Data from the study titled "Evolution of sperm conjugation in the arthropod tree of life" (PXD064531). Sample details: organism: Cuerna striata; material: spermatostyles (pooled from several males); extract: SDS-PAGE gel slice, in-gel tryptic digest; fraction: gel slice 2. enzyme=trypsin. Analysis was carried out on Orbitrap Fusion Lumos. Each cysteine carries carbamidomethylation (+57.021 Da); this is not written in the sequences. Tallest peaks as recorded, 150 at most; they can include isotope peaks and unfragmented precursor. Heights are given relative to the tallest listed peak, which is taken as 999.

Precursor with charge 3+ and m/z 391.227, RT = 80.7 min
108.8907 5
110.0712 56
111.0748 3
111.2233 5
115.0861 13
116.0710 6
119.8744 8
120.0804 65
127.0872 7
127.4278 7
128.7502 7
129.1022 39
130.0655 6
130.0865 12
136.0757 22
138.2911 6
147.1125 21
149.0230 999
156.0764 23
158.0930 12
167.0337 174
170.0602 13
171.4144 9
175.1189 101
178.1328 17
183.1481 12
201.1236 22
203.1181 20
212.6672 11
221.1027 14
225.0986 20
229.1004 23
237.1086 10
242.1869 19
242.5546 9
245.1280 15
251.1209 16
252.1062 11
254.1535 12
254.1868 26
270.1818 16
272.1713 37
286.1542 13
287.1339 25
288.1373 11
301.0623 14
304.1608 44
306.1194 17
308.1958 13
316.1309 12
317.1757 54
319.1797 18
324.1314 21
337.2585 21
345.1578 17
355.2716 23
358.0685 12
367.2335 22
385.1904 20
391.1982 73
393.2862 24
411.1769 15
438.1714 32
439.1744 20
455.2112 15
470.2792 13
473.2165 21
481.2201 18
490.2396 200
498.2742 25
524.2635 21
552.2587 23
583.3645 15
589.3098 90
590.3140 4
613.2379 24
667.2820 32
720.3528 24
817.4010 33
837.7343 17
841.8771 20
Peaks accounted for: {"158.09": "y1-NH3", "175.12": "y1", "237.11": "y3-NH3++", "242.19": "b2", "286.15": "y2-H2O", "287.13": "y2-NH3", "288.14": "y2-NH3 isotope", "304.16": "y2", "337.26": "b3-H2O", "355.27": "b3", "470.28": "int KIPM", "473.22": "y3-NH3", "490.24": "y3", "583.36": "b5", "589.31": "y4", "590.31": "y4 isotope", "720.35": "y5", "817.40": "y6"}
Proposed peptide: IKIPMVWER - 99%
Monoisotopic mass: 1170.6583 Da | Matched intensity: 22% | Cleavages seen: 7 of 8 | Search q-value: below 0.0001